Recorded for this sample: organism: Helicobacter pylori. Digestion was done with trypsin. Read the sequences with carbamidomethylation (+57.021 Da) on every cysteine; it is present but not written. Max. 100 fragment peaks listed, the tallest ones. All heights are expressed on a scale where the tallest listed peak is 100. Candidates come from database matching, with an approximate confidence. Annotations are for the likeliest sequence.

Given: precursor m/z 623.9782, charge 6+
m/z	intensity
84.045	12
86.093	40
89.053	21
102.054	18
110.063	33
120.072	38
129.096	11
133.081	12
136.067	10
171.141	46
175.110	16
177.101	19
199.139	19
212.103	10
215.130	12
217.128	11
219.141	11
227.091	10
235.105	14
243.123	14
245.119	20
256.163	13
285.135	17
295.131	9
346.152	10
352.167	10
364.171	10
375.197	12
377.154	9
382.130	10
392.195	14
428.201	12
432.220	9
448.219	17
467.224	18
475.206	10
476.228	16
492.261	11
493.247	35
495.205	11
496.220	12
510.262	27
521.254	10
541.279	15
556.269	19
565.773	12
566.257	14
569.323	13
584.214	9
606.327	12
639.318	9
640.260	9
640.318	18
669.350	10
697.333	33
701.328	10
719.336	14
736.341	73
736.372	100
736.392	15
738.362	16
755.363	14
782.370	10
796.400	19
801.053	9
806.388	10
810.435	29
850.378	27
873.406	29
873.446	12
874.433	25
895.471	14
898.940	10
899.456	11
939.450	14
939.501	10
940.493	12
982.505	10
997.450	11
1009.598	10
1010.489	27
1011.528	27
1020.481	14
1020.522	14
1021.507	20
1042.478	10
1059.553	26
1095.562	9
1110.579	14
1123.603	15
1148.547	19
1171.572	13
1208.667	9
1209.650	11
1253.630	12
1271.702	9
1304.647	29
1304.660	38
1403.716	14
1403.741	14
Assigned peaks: {"y4": 510.262, "y5 +E": 639.318, "y6 +P": 736.372, "y7 +H": 873.406, "y8 +F": 1020.481, "y9 +Q": 1148.547, "y11 +GV": 1304.647, "y12 +V": 1403.716, "b2 +VV": 199.139, "b3 +G": 256.163, "b9": 895.471, "b19^2": 1021.507, "y2-17": 245.119, "y4-18": 492.261, "y4-17": 493.247, "y6-17": 719.336, "y7-18^2": 428.201, "y9-18^2": 565.773, "y9-17^2": 566.257, "VQF internal": 375.197, "EDH internal": 382.130, "PFF internal": 392.195, "GVQF internal": 432.220, "imm(L/I)": 86.093, "imm(E)": 102.054}
Peptide call: VVGFGANHLIEAIELEDHPFFVGVQFHPEFTSR
Estimated confidence: 0.90
Other candidates: nothing close
Mods: none | Precursor error: -10.0 ppm | Cleavages seen: 12 of 32 | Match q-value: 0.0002 | Species: Helicobacter pylori | Neutral mass: 3737.826 Da